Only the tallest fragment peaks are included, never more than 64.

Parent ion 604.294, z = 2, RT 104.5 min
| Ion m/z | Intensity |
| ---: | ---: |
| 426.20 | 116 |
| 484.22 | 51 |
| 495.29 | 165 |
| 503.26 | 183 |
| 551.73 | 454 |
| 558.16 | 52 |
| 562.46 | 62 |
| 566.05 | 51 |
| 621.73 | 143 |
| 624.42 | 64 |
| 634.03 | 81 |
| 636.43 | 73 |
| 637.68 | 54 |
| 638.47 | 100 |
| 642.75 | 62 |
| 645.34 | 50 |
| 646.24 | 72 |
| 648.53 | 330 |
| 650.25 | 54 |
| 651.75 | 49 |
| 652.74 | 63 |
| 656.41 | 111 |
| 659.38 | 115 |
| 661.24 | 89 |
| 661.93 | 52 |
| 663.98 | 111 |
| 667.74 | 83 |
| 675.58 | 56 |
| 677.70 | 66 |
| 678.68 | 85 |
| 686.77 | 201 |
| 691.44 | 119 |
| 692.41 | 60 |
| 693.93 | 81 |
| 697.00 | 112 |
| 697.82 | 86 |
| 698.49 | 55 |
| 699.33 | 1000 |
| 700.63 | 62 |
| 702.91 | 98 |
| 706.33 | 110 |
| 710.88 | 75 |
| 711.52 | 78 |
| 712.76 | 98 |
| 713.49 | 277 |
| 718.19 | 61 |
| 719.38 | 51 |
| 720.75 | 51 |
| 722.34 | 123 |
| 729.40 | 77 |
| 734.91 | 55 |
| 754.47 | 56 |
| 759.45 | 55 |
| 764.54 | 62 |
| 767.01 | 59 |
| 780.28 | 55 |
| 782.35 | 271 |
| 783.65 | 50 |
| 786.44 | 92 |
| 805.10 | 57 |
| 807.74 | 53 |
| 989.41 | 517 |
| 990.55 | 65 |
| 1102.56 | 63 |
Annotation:
989.41: b8
713.49: b6
782.35: y7
495.29: y4
426.20: b3
990.55: b8 isotope
1102.56: b9
764.54: y7-H2O
Interpretation: FDYSSIYILS
Probability: 0.35
Other contenders: DGISENPYIIS (0.25); RGC[Carbamidomethyl]ALSC[Carbamidomethyl]AILS (0.05); anything else (0.35)
Observed mass: 1206.573 Da

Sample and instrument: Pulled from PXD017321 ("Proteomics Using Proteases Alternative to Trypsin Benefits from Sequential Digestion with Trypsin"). In terms of species, the sample is from Schizosaccharomyces pombe OY26. Data were collected with CID fragmentation on LTQ Orbitrap Elite. Low-resolution MS/MS; allow 0.5 m/z on fragment masses.